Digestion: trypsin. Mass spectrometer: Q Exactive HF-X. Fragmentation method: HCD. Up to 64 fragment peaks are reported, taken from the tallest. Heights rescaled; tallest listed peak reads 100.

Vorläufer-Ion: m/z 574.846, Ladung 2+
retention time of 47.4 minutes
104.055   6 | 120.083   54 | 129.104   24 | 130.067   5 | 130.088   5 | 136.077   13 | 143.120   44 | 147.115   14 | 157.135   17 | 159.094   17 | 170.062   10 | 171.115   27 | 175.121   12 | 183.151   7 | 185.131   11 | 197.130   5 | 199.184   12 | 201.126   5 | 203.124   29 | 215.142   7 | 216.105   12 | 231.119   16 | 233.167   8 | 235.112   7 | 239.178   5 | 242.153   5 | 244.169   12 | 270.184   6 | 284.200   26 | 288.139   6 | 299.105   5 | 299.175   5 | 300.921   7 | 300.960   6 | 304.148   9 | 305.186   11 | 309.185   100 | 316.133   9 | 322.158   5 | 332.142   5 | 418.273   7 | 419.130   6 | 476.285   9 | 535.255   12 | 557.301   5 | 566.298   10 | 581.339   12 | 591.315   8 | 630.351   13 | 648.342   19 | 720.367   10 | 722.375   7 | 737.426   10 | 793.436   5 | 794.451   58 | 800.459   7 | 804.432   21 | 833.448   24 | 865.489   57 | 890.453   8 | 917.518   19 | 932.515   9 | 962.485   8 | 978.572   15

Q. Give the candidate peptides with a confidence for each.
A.
1) GIIAGGVYLSAK, probability 99%

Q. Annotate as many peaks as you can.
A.
| m/z | ion |
|---|---|
| 147.115 | y1 |
| 305.186 | y3 |
| 418.273 | y4 |
| 581.339 | y5 |
| 737.426 | y7 |
| 794.451 | y8 |
| 865.489 | y9 |
| 978.572 | y10 |
| 171.115 | b2 |
| 284.200 | b3 |
| 129.104 | y1-H2O |
| 130.088 | y1-NH3 |
| 201.126 | y2-NH3 |
| 143.120 | a2 |
| 242.153 | int IAG |
| 299.175 | int IAGG |
| 136.077 | imm(Y) |
Probable co-eluting peptide: MVIGVIGDTSR/2 at m/z 574.32, with y1 175.121, b2 231.119, y5 535.255, y6 648.342, y8 804.432, y9 917.518